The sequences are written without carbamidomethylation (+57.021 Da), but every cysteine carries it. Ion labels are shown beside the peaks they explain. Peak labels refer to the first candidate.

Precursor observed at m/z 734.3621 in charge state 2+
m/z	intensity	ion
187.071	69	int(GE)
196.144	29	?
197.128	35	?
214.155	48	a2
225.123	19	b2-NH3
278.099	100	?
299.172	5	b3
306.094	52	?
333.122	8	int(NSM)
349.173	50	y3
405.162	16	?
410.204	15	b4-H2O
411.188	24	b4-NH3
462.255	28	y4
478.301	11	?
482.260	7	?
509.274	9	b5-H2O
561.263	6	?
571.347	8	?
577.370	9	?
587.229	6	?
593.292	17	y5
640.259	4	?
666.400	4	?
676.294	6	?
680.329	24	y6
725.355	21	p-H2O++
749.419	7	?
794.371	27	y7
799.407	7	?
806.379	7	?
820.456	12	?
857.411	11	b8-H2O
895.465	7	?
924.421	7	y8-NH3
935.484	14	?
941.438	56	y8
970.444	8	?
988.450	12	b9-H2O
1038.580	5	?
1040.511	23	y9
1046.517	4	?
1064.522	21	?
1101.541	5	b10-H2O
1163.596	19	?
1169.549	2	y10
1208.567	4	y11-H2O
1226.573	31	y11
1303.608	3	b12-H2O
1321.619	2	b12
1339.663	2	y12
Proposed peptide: QLGEVFNSMISDK
Assignment confidence: firm, 99%
Modifications: none
Formula: C63H102N16O22S
Calculated mass: 1466.7075 Da
Matched intensity: 56%
Backbone bonds with an ion: 11 of 12
Protein match: C3/C5 convertase (si:ch1073-280e3.1, A0A1S3NRD5)
Position in protein: 489-501
Stretches of unproven order: S11-D12

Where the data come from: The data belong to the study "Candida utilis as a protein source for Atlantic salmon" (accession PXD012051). Sample origin: Salmo salar. Experimental condition: material: blood plasma. Proteins were subjected to digestion with trypsin. The peptides were measured on Q Exactive.